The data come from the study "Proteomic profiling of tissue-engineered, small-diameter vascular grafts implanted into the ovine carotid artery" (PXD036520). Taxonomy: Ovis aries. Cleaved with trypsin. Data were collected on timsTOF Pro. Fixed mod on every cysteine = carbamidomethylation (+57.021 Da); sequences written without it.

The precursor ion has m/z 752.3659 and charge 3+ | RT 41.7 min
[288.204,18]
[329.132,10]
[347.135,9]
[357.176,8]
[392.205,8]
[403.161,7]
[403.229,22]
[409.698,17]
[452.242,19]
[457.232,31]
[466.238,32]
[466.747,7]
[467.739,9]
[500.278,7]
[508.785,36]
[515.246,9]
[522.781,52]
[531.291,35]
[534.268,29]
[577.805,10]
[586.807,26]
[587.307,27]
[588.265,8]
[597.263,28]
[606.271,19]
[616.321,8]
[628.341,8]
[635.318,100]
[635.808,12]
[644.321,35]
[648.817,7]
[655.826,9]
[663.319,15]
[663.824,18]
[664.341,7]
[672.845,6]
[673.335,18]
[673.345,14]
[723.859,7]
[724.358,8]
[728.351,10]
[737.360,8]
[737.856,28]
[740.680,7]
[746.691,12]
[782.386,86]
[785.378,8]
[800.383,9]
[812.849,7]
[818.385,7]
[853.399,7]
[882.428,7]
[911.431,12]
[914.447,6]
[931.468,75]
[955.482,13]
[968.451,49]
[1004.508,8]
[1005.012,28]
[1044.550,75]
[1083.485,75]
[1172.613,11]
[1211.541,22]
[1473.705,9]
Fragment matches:
* 288.20 = y2
* 403.23 = y3
* 534.27 = y4
* 635.32 = y5
* 782.39 = y6
* 911.43 = y7
* 968.45 = y8
* 1083.49 = y9
* 1211.54 = y10
* 606.27 = y10++
* 1004.51 = y17++
* 347.14 = b3
* 616.32 = b5
* 818.39 = b7
* 409.70 = b7++
* 931.47 = b8
* 466.24 = b8++
* 1044.55 = b9
* 522.78 = b9++
* 1172.61 = b10
* 586.81 = b10++
* 644.32 = b11++
* 672.85 = b12++
* 1473.71 = b13
* 737.36 = b13++
* 597.26 = y10-H2O++
* 329.13 = b3-H2O
* 357.18 = b6-H2O++
* 800.38 = b7-H2O
* 914.45 = b8-NH3
* 457.23 = b8-H2O++
* 577.81 = b10-H2O++
* 635.81 = b11-NH3++
* 663.82 = b12-H2O++
* 728.35 = b13-H2O++
* 746.69 = parent-NH3+++
* 587.31 = b10++ iso1
Call: CSVIRDSLLQDGEFTMDLR (secure, 99%)
PTMs: only the fixed ones
Theoretical neutral mass: 2254.0722 Da
Error: +1.6 ppm
Intensity explained: 75%
Neutral mass: 2254.076 Da